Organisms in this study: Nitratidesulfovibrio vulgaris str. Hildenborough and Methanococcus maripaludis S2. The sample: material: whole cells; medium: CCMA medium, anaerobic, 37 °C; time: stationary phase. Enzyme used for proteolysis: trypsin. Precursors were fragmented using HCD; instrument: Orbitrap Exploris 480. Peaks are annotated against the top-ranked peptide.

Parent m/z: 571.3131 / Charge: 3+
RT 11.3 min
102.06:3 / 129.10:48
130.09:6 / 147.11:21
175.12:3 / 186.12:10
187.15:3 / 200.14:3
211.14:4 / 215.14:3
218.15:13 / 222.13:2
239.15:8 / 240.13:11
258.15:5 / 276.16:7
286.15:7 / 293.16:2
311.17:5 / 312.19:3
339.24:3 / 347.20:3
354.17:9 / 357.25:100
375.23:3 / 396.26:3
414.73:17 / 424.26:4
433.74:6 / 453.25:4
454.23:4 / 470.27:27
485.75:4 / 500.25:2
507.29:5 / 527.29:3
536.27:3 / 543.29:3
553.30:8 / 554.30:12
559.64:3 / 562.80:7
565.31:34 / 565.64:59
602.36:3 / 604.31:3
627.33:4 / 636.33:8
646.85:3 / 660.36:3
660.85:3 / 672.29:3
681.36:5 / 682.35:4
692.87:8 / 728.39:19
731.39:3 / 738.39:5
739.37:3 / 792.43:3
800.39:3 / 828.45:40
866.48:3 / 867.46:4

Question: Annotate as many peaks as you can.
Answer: 147.11 -> y1 +K, 276.16 -> y2 +E, 375.23 -> y3 +V, 602.36 -> y5 +NI, 731.39 -> y6 +E, 828.45 -> y7 +P, 414.73 -> y7²⁺, 507.29 -> y9²⁺ +GK, 636.33 -> y11²⁺ +EE, 692.87 -> y12²⁺ +L, 728.39 -> y13²⁺ +A, 792.43 -> y14²⁺ +K, 129.10 -> y1-H2O, 130.09 -> y1-NH3, 258.15 -> y2-H2O, 562.80 -> y10-H2O²⁺, 627.33 -> y11-H2O²⁺, 239.15 -> b2-H2O, 240.13 -> b2-NH3, 311.17 -> b3-NH3, 424.26 -> b4-NH3, 553.30 -> b5-NH3, 681.36 -> b6-H2O, 682.35 -> b6-NH3, 738.39 -> b7-H2O, 739.37 -> b7-NH3, 866.48 -> b8-H2O, 867.46 -> b8-NH3, 433.74 -> b8-H2O²⁺, 604.31 -> b11-NH3²⁺, 660.36 -> b12-H2O²⁺, 660.85 -> b12-NH3²⁺, 565.31 -> precursor-H2O³⁺, 565.64 -> precursor-NH3³⁺, 186.12 -> internal-GK, 200.14 -> internal-KA, 454.23 -> internal-PENI, 102.06 -> Imm-E

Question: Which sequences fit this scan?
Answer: QKALEEGKPENIVEK
ID confidence: secure, 99%

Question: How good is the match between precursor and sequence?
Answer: Computed m/z 571.3123, giving +1.3 ppm error.

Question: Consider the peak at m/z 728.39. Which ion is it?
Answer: The ion at m/z 728.39 is y13²⁺, corresponding to the last 13 residues (ALEEGKPENIVEK), charge 2+.

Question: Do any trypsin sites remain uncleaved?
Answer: The sequence shows 1: after K2.